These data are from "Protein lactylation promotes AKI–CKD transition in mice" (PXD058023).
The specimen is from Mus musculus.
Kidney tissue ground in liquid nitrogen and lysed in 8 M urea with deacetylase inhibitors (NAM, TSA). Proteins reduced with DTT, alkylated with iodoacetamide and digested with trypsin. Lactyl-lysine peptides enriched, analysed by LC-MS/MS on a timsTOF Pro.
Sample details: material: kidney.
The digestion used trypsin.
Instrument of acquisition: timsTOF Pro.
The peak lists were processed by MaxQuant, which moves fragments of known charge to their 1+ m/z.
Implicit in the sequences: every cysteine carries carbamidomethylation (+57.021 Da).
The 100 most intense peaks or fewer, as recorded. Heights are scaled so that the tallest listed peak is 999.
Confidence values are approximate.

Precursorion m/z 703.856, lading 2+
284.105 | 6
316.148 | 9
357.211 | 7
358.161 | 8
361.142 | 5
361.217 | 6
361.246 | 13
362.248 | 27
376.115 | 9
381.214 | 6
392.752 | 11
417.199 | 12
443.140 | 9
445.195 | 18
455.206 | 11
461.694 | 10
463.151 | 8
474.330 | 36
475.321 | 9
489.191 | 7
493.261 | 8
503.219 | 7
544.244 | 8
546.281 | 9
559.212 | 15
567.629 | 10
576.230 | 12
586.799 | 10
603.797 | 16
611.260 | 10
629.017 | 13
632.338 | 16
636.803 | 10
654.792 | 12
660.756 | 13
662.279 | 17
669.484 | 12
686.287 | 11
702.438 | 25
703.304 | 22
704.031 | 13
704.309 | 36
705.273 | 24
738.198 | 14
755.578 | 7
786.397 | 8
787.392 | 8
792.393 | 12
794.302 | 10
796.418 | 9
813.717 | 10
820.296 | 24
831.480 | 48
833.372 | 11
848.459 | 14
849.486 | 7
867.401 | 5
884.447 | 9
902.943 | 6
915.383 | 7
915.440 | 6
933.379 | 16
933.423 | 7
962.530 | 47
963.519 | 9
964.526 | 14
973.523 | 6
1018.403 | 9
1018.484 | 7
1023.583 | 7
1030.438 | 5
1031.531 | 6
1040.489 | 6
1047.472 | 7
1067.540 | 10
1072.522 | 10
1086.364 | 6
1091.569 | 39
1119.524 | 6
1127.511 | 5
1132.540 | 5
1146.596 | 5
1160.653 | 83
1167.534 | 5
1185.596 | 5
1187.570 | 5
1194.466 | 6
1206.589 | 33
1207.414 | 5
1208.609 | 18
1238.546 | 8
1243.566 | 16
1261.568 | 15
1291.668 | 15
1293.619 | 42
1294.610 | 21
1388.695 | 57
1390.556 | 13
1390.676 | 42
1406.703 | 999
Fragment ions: 361.25 -> y2, 474.33 -> y3, 831.48 -> y6, 962.53 -> y7, 1091.57 -> y8, 546.28 -> y8^2+, 1206.59 -> y9, 603.80 -> y9^2+, 1293.62 -> y10, 316.15 -> b3, 445.20 -> b4, 576.23 -> b5, 820.30 -> b7, 933.38 -> b8, 915.38 -> b8-18, 1243.57 -> b10-17, 417.20 -> a4, 1406.70 -> precursor
Best hit: ISDEMEDIIK(+86.04)K, probability 0.85; alternatively ISDEMEDIIKK(+86.04), probability 0.05
Same sequence; the site is what is uncertain.
Modified residues: hydroxyisobutyrylation on K10 | Calculated mass: 1405.7010 Da